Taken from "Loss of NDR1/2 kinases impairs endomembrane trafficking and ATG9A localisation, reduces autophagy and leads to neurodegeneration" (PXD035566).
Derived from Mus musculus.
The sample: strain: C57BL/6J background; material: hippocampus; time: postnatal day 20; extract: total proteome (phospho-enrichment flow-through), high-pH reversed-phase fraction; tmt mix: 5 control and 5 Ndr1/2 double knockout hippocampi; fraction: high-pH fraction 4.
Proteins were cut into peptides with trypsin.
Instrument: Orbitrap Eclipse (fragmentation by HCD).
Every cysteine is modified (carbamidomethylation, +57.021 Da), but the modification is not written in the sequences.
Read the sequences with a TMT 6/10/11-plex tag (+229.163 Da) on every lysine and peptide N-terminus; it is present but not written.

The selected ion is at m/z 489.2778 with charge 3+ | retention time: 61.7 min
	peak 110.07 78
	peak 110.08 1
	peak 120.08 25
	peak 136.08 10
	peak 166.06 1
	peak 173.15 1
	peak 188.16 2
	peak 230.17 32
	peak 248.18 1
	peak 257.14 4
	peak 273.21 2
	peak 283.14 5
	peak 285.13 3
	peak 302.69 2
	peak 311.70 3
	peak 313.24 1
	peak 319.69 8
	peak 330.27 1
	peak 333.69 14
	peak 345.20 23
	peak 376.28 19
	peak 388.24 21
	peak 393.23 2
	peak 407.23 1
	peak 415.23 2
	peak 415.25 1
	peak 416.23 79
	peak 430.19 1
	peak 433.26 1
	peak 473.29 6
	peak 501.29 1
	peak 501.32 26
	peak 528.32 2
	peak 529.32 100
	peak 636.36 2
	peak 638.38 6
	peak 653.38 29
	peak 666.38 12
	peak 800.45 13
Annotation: 376.28 [y1] | 653.38 [y3] | 800.45 [y4] | 345.20 [b1] | 416.23 [b2] | 529.32 [b3] | 666.38 [b4] | 333.69 [b4^2] | 407.23 [b5^2] | 473.29 [y2-NH3] | 636.36 [y3-NH3] | 388.24 [a2] | 501.32 [a3] | 638.38 [a4] | 257.14 [internal HF-CO] | 285.13 [internal HF] | 110.07 [imm H] | 120.08 [imm F] | 136.08 [imm Y] | 230.17 [intact tag]
Ranked matches:
1. DAIHFYNK: 0.99
Modified residues: only the fixed ones
Chemical formula: C63[13C]8H106N14[15N]2O17
Error: -1.0 ppm
Matched intensity: 93%
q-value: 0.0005
Protein's organism: Mus musculus
Precursor neutral mass: 1464.812 Da
Residues whose order the peaks leave open: Y6-N7